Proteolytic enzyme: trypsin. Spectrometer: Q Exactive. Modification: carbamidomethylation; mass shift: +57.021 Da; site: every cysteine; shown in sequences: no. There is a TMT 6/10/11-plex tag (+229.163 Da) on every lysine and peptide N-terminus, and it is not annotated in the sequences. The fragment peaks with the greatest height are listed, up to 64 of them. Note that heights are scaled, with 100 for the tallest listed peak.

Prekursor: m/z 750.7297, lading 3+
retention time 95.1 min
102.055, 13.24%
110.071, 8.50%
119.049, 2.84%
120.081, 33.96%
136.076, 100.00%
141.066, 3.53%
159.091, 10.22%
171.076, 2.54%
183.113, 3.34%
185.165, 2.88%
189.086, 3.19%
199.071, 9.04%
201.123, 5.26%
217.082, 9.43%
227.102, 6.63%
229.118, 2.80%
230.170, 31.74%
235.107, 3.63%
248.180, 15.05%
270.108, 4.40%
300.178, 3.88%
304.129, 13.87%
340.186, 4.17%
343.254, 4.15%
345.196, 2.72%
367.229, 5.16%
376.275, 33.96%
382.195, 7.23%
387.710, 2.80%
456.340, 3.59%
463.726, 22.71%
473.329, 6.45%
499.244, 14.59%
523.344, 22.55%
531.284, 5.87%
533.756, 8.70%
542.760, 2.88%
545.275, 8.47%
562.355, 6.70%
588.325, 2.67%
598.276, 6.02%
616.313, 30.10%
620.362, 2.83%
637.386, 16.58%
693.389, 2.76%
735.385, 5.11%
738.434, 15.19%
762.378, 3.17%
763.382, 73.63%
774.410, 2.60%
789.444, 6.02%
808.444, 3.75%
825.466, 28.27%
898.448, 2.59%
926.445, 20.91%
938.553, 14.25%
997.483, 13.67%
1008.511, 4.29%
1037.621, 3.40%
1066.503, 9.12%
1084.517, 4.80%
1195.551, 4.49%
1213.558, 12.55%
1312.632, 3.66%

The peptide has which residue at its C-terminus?
Lysine (K)

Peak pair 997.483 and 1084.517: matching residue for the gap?
For a gap of 87.034, the match is serine (S), with residue mass 87.032.

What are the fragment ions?
m/z 376.275: y1
m/z 523.344: y2
m/z 637.386: y3
m/z 738.434: y4
m/z 825.466: y5
m/z 938.553: y6
m/z 1037.621: y7
m/z 345.196: b1
m/z 545.275: b3
m/z 616.313: b4
m/z 763.382: b5
m/z 926.445: b6
m/z 997.483: b7
m/z 1084.517: b8
m/z 1213.558: b9
m/z 1312.632: b10
m/z 620.362: y3-NH3
m/z 808.444: y5-NH3
m/z 1066.503: b8-H2O
m/z 1195.551: b9-H2O
m/z 735.385: a5
m/z 898.448: a6
m/z 171.076: int(ST-H2O)
m/z 183.113: int(LS-H2O)
m/z 189.086: int(ST)
m/z 199.071: int(SE-H2O)
m/z 201.123: int(LS)
m/z 217.082: int(SE)
m/z 229.118: int(EV)
m/z 235.107: int(YA)
m/z 102.055: imm E
m/z 120.081: imm F
m/z 136.076: imm Y
m/z 230.170: tag ion

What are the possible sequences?
1. DAEAFYASEVLSTNFK: 99%

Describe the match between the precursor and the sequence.
Calculated m/z: 750.7280; error: +2.3 ppm.